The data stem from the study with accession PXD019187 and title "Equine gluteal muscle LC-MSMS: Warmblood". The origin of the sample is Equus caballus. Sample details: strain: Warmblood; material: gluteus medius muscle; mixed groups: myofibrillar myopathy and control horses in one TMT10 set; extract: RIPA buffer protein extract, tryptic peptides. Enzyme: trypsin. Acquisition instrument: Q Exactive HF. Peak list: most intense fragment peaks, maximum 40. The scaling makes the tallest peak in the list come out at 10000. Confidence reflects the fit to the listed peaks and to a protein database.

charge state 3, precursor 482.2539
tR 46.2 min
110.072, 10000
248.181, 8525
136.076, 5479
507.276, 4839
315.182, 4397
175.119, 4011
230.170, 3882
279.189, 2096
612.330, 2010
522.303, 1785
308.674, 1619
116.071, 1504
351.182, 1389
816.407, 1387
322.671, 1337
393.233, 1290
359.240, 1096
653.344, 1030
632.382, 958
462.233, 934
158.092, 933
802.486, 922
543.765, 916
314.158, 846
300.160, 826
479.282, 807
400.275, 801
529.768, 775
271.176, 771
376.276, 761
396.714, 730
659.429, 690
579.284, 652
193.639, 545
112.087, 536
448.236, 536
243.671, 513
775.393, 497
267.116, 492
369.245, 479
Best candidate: [TMT6plex]-RQDYMYALR
Probability correct: 0.99
Mods: a TMT 6/10/11-plex tag on the N-terminus
Chemical formula: C61[13C]4H102N17[15N]O17S
Theoretical neutral mass: 1443.7496 Da
Matched intensity: 43%
Cleavages seen: 7 of 8
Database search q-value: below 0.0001
Protein: NADH dehydrogenase [ubiquinone] 1 subunit C2 (NDUFC2, A0A3Q2L2I0)
Protein's organism: Equus caballus
Measured neutral mass: 1443.740 Da
Residues the ladder does not order: Q2-D3
Fragment ions: {"Imm-Y": 136.08, "b3^2": 315.18, "y1": 175.12, "intact tag": 230.17, "b3-NH3": 612.33, "y4": 522.30, "y6": 816.41, "y3": 359.24, "y5": 653.34, "b5^2": 462.23, "y1-NH3": 158.09, "b6^2": 543.77, "y2-NH3": 271.18, "b4^2": 396.71, "b7^2": 579.28, "b1^2": 193.64, "Imm-R-NH3": 112.09, "b4-NH3": 775.39}